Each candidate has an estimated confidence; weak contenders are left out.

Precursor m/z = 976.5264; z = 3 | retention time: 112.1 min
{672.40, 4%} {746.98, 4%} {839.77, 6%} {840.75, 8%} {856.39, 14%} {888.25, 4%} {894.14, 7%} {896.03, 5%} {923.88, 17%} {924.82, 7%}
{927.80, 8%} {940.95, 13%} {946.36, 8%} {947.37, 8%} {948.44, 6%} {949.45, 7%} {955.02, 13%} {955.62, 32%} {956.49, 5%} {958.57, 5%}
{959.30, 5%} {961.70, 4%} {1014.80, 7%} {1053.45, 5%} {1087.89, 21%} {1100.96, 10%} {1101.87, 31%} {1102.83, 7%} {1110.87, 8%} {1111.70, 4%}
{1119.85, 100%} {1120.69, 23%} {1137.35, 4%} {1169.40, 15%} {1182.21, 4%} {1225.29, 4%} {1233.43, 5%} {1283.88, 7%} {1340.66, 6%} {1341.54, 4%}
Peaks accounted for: y16^2 at 946.36; y17^2 +H at 1014.80; y19^2 +PI at 1119.85; y20^2 +V at 1169.40; y21^2 +Q at 1233.43; y22^2 +T at 1283.88; y22^3 at 856.39; y19-18^2 at 1110.87; b6-18 at 672.40; y24^3 or b24^3 at 927.80
Candidate peptides:
1) FTITQVPIHGHLLFNN(deam)TRPVM(ox)VFTK (very low)
2) FTITQVPIHGHLLFN(deam)NTRPVM(ox)VFTK (very low)
The site of the modification is ambiguous.

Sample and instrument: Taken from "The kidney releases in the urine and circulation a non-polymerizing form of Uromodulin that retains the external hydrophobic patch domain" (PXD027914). Species of origin: Homo sapiens. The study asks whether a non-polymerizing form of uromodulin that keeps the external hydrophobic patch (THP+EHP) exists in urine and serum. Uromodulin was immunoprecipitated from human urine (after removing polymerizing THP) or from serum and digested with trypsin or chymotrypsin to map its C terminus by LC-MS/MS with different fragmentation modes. Conditions of this sample: method: Orbitrap Fusion Lumos, trypsin digest, CID. Protein cleavage by trypsin. Precursors were fragmented using CID. Fragments were measured at unit resolution, so match them within 0.5 m/z.